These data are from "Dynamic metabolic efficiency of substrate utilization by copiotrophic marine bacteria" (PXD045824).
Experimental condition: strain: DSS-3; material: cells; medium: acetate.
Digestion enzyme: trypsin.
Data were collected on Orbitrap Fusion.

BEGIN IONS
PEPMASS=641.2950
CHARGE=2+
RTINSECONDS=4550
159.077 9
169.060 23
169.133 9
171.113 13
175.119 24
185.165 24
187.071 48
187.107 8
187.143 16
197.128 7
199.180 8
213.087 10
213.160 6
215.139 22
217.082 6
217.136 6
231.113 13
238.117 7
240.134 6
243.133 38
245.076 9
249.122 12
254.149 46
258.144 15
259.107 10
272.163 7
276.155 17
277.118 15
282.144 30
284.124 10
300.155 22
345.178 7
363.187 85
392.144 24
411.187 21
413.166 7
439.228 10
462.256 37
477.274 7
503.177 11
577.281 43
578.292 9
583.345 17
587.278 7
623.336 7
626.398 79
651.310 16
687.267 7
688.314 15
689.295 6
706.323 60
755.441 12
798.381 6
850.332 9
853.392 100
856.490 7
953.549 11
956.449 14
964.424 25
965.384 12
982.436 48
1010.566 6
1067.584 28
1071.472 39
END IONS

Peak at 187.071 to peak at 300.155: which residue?
A difference of 113.084 is observed; it matches leucine or isoleucine (L/I), residue mass 113.084.

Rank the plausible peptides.
EGLEFEDVSEK
Est. probability: 0.99

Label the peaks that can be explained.
ion	m/z
a(2)	159.077
b(2)-H2O	169.060
internal-GL	171.113
b(2)	187.071
internal-VS	187.107
internal-LE-CO	215.139
internal-SE	217.082
internal-LE	243.133
internal-ED	245.076
internal-EF-CO	249.122
y(2)-H2O	258.144
internal-EF-H2O	259.107
a(3)	272.163
y(2)	276.155
internal-EF	277.118
b(3)-H2O	282.144
b(3)	300.155
y(3)-H2O	345.178
y(3)	363.187
internal-FED	392.144
b(4)-H2O	411.187
y(4)	462.256
y(5)	577.281
y(6)-H2O	688.314
y(6)-NH3	689.295
y(6)	706.323
y(7)	853.392
y(8)-H2O	964.424
y(8)	982.436

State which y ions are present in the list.
y2, y3, y4, y5, y6, y7 and y8.